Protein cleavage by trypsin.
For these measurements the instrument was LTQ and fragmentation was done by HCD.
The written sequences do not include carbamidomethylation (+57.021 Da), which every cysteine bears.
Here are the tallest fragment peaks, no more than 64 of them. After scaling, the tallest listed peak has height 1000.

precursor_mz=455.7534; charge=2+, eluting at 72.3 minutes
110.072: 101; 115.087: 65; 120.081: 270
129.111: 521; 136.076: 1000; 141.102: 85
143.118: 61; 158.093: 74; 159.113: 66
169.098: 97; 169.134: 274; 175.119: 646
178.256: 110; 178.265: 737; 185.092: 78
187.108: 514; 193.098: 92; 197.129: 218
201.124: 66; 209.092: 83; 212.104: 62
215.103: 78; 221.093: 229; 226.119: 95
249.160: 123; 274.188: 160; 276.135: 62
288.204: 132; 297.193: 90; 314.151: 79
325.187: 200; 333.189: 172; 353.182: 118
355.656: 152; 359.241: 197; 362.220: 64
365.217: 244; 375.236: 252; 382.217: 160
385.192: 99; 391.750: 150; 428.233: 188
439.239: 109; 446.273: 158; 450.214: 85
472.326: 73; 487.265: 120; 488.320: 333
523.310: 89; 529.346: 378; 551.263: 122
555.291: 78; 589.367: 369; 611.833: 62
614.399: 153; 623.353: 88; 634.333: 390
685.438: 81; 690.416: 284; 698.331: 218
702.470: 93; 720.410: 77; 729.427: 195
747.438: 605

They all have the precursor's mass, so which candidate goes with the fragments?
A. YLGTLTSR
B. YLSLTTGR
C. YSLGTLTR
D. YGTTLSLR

Selected: D, YGTTLSLR. The b and y ions that match come to 2 for A, 3 for B, 2 for C and 8 for D.

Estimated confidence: 99%
Peaks accounted for:
ion	m/z
Imm-Y	136.076
y1-NH3	158.093
y1	175.119
a2	193.098
b2	221.093
y2	288.204
y7-H2O(2+)	365.217
y3	375.236
y4	488.320
y5	589.367
y6	690.416
y7-H2O	729.427
y7	747.438